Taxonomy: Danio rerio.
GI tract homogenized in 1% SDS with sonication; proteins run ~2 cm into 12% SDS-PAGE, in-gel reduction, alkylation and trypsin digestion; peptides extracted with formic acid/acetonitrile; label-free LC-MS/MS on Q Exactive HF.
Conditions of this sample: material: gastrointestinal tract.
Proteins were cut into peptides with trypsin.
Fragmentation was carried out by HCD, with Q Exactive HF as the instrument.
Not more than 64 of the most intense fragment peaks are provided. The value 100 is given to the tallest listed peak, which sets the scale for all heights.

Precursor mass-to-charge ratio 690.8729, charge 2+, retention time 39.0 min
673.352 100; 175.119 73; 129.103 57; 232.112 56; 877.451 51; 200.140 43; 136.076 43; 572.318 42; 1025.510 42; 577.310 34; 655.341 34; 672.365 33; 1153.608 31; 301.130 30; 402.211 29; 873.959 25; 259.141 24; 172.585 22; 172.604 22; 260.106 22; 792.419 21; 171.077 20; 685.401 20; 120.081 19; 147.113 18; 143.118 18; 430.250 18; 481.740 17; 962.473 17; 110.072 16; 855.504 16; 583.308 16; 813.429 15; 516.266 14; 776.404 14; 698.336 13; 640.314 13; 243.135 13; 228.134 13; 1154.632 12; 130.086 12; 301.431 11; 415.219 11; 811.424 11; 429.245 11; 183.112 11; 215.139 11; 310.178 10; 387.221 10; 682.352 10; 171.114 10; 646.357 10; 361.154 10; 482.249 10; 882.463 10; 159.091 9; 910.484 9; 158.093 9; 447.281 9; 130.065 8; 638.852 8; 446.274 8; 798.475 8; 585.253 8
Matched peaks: y1-H2O+ (129.103) | a2+ (200.140) | imm(Y) (136.076) | y9+ (1025.510) | y10++ (577.310) | y10+ (1153.608) | y1+ (147.113) | y5+ (583.308) | y6+ (698.336) | b2+ (228.134) | y1-NH3+ (130.086) | y7+ (811.424) | y2+ (310.178) | prec-NH3++ (682.352) | b8-NH3+ (882.463) | y8+ (910.484)
Likeliest peptide: NIKDVIDTTAYK (confidence 99%)
PTMs: none | Elemental formula: C61H101N15O21 | Calculated mass: 1379.7296 Da | Explained intensity: 27% | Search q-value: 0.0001 | Species: Danio rerio